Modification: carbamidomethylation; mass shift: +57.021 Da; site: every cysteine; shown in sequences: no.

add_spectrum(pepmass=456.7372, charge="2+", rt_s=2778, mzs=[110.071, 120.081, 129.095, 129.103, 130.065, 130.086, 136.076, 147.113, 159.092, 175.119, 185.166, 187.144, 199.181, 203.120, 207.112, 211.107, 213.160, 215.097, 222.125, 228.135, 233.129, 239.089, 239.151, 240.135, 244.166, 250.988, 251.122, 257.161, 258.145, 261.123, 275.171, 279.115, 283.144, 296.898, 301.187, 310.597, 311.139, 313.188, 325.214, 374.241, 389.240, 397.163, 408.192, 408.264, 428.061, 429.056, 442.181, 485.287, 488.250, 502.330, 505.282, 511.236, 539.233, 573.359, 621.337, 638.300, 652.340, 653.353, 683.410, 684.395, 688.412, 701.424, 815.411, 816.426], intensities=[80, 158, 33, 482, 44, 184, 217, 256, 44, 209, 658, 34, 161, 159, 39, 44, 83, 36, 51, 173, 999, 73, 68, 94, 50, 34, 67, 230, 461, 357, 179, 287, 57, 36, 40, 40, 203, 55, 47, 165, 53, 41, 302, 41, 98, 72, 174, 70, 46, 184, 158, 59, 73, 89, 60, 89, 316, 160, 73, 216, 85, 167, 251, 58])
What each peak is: 120.081 imm F, 129.103 y_1-H2O, 130.086 y_1-NH3, 136.076 imm Y, 147.113 y_1, 228.135 int VQ, 233.129 a_2, 251.122 int FM-CO, 257.161 y_2-H2O, 258.145 y_2-NH3, 261.123 b_2, 275.171 y_2, 279.115 int FM, 283.144 int YF-CO, 311.139 int YF, 374.241 y_3, 408.192 b_3, 442.181 int YFM, 488.250 y_4-NH3, 505.282 y_4, 511.236 a_4, 539.233 b_4, 638.300 b_5, 815.411 y_6
Rank 1: PYFMVQK, 99%
Modified residues: none
Elemental formula: C44H65N9O10S
Theoretical neutral mass: 911.4575 Da
Precursor error: +2.6 ppm
Protein match: 2-hydroxyacyl-CoA lyase 2 (ILVBL, A1L0T0)
Location: 215-221
Taxon: Homo sapiens
Order not shown by the fragments: none

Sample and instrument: This one is from Homo sapiens. The fragmentation method was HCD.